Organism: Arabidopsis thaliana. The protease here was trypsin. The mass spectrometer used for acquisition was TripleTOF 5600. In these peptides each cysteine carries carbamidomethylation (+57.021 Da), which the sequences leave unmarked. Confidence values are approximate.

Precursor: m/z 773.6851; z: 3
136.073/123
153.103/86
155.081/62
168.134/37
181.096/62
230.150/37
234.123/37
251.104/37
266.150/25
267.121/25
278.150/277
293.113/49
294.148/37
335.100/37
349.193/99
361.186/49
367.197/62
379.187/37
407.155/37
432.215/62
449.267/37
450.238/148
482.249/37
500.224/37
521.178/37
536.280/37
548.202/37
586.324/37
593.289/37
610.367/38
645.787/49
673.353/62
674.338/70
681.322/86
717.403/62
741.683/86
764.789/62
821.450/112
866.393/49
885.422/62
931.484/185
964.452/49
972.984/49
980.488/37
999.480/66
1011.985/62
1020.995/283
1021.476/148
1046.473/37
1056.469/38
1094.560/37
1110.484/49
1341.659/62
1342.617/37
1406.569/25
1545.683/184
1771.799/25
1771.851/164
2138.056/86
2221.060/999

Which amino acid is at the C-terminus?
K = lysine.

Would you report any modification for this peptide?
Yes, the peptide carries phosphorylation on T1 and oxidation on M19.

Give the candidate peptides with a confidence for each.
T(ph)PPATPGIVDYQNPDHELM(ox)K
Confidence: secure, 98%

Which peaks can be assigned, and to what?
136.073 -> Y immonium | 181.096 -> b2-H3PO4 | 230.150 -> y2-CH4SO | 266.150 -> int. PPA | 278.150 -> b3-H3PO4 | 294.148 -> y2 | 349.193 -> b4-H3PO4 | 367.197 -> int. PPAT | 450.238 -> b5-H3PO4 | 500.224 -> y8^2+ | 536.280 -> y4 | 548.202 -> b5 | 645.787 -> y10^2+ | 717.403 -> b8-H3PO4 | 885.422 -> y7 | 931.484 -> b10-H3PO4 | 964.452 -> b18-H3PO4^2+ | 999.480 -> y8 | 1011.985 -> y18-H2O^2+ | 1020.995 -> y18^2+ | 1094.560 -> b11-H3PO4 | 1110.484 -> y9-NH3 | 1771.851 -> y15 | 2138.056 -> y19

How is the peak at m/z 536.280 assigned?
The m/z 536.280 peak is y4, meaning the last 4 residues (ELMK), charge 1+.